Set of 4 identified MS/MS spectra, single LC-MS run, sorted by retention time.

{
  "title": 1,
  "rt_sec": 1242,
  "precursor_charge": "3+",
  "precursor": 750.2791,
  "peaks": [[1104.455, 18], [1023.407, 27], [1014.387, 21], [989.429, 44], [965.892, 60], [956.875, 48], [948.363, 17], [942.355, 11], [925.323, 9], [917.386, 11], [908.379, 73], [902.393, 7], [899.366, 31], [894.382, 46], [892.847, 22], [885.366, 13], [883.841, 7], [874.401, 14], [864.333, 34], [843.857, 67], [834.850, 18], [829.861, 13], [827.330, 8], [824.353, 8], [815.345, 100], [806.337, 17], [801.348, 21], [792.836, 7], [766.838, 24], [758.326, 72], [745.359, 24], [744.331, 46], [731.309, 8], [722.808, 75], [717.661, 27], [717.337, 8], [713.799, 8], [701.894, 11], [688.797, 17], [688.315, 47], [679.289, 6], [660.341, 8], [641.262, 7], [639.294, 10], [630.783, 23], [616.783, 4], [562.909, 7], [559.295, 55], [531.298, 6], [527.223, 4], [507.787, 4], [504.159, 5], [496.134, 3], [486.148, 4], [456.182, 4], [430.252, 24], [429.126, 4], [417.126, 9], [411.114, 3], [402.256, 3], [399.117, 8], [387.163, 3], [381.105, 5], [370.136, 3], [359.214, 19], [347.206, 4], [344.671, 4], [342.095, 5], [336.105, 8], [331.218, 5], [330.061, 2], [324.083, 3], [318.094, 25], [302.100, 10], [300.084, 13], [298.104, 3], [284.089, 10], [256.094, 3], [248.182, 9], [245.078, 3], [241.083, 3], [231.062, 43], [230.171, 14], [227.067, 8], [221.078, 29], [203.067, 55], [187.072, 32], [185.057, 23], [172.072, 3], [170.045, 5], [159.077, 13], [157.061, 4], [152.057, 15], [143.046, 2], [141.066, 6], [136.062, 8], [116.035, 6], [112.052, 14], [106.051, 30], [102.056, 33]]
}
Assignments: y1 = 106.051, y2 = 221.078, y3 = 336.105, b1 = 359.214, b2 = 430.252, b3 = 559.295, b5 = 745.359, b6 = 874.401, b7 = 989.429, b8 = 1104.455, b9 2+ = 630.783, b13 2+ = 864.333, b14 2+ = 892.847, y2-H2O = 203.067, y3-H2O = 318.094, y5-H2O = 504.159, b10-H2O 2+ = 679.289, b11-H3PO4 2+ = 722.808, b12-H3PO4 2+ = 758.326, b13-H3PO4 2+ = 815.345, b14-H3PO4 2+ = 843.857, b14-H2O 2+ = 883.841, b15-H3PO4 2+ = 908.379, b15-H2O 2+ = 948.363, b16-H3PO4 2+ = 965.892, b17-H3PO4 2+ = 1023.407, a1 = 331.218, a2 = 402.256, a3 = 531.298, int EG-CO = 159.077, int NG = 172.072, int EG = 187.072, int ED-H2O = 227.067, int DD = 231.062, int ED = 245.078, int GED-H2O = 284.089, int GED = 302.100, int DDR = 387.163, int GEDD = 417.126, immonium E = 102.056, tag ion = 230.171
Possible identities:
- (+229.16)-EAEEGEDDRDS(+79.97)ANGEDDS, probability 99%
Chemical formula: C79[13C]4H127N23[15N]O47P
Theoretical neutral mass: 2247.8128 Da
Bonds covered: 13 of 17
Order not fixed by the main ion series: E4-G5, D10-N13

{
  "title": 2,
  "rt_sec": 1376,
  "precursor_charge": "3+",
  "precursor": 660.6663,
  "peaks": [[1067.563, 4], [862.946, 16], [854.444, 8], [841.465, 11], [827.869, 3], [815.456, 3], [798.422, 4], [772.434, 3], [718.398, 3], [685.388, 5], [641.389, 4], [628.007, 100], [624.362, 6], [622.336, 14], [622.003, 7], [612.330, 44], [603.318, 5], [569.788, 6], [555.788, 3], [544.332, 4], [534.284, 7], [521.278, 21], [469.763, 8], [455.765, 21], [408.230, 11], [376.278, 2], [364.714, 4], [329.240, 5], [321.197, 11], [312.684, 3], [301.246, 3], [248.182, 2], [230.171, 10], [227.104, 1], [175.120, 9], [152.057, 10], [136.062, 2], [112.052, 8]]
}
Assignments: y1 = 175.120, y6 = 641.389, y6 2+ = 321.197, y7 2+ = 364.714, y8 = 815.456, y8 2+ = 408.230, y10 2+ = 521.278, b1 = 329.240, b3 = 544.332, y6-NH3 = 624.362, y6-NH3 2+ = 312.684, y8-NH3 = 798.422, y11-H3PO4 2+ = 555.788, y12-H3PO4 2+ = 612.330, b6-H3PO4 = 841.465, b8-H3PO4 = 1067.563, b15-H3PO4 2+ = 854.444, a1 = 301.246, precursor-H3PO4 3+ = 628.007, int PE = 227.104, tag ion = 230.171
Possible identities:
- (+229.16)-VTNDIS(+79.97)PESSPGVGRR, probability 99%
Chemical formula: C76[13C]4H136N24[15N]O31P
Theoretical neutral mass: 1978.9676 Da
Bonds covered: 7 of 15
Order not fixed by the main ion series: T2-N3, D4-S6, P7-E8, P11-R15

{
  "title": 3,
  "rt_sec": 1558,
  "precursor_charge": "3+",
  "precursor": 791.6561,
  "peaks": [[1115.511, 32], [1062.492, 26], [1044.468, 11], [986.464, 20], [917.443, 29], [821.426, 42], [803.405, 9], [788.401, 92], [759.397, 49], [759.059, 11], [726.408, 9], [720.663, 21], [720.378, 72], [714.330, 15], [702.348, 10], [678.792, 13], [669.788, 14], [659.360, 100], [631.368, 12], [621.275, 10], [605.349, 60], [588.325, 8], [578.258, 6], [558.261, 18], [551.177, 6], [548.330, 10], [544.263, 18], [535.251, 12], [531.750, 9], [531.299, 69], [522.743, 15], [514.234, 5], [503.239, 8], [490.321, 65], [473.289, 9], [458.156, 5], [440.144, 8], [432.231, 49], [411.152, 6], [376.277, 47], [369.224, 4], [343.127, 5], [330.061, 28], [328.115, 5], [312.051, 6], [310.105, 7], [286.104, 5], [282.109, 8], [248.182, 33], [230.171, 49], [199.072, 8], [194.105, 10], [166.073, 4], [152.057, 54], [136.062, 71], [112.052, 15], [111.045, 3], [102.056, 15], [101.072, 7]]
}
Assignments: y1 = 376.277, y2 = 490.321, y3 = 605.349, y4 = 720.378, y5 = 821.426, b2 = 432.231, b3 = 531.299, b4 = 659.360, b5 = 788.401, b6 = 917.443, y3-NH3 = 588.325, y5-H2O = 803.405, y7-H3PO4 2+ = 503.239, y8-H3PO4 = 1062.492, y8-H3PO4 2+ = 531.750, b7-H3PO4 = 986.464, b8-H3PO4 = 1115.511, a4 = 631.368, immonium Q = 101.072, immonium E = 102.056, tag ion = 230.171
Possible identities:
- (+229.16)-SDVQEES(+79.97)EGS(+79.97)DTDDNK(+229.16), probability 98%
Chemical formula: C82[13C]8H145N21[15N]2O47P2
Theoretical neutral mass: 2371.9348 Da
Bonds covered: 10 of 15
Order not fixed by the main ion series: S1-D2, S7-D11

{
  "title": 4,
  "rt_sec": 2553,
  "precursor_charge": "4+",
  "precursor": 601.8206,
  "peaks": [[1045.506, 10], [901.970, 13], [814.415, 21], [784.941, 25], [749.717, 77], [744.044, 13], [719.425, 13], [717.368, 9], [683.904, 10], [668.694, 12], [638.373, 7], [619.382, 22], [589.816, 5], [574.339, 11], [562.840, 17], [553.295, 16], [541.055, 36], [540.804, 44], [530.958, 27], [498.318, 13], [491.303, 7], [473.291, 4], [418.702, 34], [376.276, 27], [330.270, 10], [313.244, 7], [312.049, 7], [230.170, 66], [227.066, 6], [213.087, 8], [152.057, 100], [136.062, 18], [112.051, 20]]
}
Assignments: y1 = 376.276, y2 = 491.303, y3 = 638.373, y4 2+ = 498.318, y5 2+ = 562.840, y6 2+ = 619.382, y7 2+ = 683.904, y8 2+ = 719.425, y9 2+ = 784.941, y2-H2O = 473.291, b2-H3PO4 = 227.066, tag ion = 230.170
Possible identities:
- (+42.01)-S(+79.97)DK(+229.16)PGMAEIEK(+229.16)FDK(+229.16), probability 90%
Chemical formula: C95[13C]12H174N20[15N]3O34PS
Theoretical neutral mass: 2403.2366 Da
Bonds covered: 9 of 13
Order not fixed by the main ion series: S1-G5

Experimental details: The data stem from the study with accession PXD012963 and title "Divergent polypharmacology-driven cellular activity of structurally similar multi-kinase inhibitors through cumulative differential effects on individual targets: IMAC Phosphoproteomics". Origin (species): Homo sapiens. Sample conditions: strain: NCI-H1155; material: cells; health: lung cancer cell line; dose: 1 µM; time: 3 h; extract: IMAC phosphopeptide enrichment; tmt channels: DMSO vehicle, foretinib, cabozantinib (duplicates each). Cleavage enzyme: trypsin. The instrument in this experiment was Q Exactive.